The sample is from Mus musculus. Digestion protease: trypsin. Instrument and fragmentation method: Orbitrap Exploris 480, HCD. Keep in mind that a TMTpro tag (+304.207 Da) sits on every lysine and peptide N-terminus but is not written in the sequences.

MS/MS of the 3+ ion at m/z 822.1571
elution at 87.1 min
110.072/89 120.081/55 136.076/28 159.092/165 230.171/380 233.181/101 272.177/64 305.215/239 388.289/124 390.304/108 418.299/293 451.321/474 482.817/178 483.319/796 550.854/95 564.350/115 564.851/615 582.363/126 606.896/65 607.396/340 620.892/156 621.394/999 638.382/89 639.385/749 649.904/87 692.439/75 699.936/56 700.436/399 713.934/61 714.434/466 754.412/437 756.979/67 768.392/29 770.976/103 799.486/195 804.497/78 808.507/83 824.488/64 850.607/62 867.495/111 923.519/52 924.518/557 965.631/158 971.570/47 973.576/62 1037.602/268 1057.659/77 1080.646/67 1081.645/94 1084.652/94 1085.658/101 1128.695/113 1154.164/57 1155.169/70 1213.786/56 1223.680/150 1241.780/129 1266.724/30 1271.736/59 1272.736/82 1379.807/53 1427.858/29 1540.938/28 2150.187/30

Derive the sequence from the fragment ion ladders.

The neutral mass is 2463.449 Da for the 3+ precursor at m/z 822.1571.

In the y series, reading runs from the C-terminus and begins at water plus a proton (19.018):
y1 451.321: +432.303 = K(+304.21)
y2 582.363: +131.042 = M
y3 639.385: +57.022 = G
y4 754.412: +115.027 = D
y5 867.495: +113.083 = L/I
y6 924.518: +57.023 = G
y7 1037.602: +113.084 = L/I
y8 1223.680: +186.078 = W
Mass difference, last y ion to MH+: 1240.78 = an open gap

b series read N-terminus first; origin at a proton (1.007):
b1 418.299: +417.292 = L/I with the terminal +304.21
b2 850.607: +432.308 = K(+304.21)
b3 965.631: +115.024 = D
b4 1128.695: +163.064 = Y
b5 1241.780: +113.085 = L/I
b6 1427.858: +186.078 = W
b7 1540.938: +113.080 = L/I

The matched peptide reads IKDYLWLGLDGMK and has a calculated mass of 2463.438 Da. The steps do not tell L from I, so the letters chosen there are not shown by the ladders.

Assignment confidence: very strong
Peaks accounted for: 136.076 = immonium Y; 159.092 = immonium W; 305.215 = cleaved tag; 390.304 = a1; 418.299 = b1; 451.321 = y1; 483.319 = b3++; 564.350 = y2-H2O; 564.851 = b4++; 582.363 = y2; 621.394 = b5++; 639.385 = y3; 714.434 = b6++; 754.412 = y4; 770.976 = b7++; 799.486 = b8++; 824.488 = internal KDYL; 850.607 = b2; 867.495 = y5; 924.518 = y6; 965.631 = b3; 1037.602 = y7; 1128.695 = b4; 1213.786 = a5; 1223.680 = y8; 1241.780 = b5; 1427.858 = b6; 1540.938 = b7